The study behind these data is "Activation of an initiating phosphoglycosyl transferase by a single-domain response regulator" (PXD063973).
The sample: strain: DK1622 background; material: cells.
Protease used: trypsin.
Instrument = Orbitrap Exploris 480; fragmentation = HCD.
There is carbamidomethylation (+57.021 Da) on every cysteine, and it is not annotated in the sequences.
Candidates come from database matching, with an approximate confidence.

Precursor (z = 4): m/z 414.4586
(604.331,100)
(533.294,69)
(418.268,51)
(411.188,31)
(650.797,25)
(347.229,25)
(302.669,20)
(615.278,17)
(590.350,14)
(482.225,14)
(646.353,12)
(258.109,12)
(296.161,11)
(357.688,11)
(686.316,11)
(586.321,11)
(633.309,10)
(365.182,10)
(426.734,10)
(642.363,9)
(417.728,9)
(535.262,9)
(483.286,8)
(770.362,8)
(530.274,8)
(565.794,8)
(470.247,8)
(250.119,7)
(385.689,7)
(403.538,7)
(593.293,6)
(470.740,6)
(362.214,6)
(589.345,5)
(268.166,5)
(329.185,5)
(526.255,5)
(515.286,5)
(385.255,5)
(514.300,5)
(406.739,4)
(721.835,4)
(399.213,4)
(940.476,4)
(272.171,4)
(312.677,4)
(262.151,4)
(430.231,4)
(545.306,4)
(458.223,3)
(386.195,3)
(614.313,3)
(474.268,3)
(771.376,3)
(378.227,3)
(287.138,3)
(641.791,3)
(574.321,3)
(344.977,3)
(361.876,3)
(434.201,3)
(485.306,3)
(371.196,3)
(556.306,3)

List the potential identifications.
  IVAAACEGLHYAHSR 99%

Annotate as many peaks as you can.
650.797  y11 2+
615.278  y10 2+
686.316  y12 2+
633.309  y5
535.262  y9 2+
470.247  y4
385.689  y6 2+
593.293  b11 2+
470.740  y8 2+
526.255  y9-H2O 2+
721.835  y13 2+
399.213  y3
940.476  y8
262.151  y2
771.376  y14 2+
641.791  y11-H2O 2+
434.201  y11 3+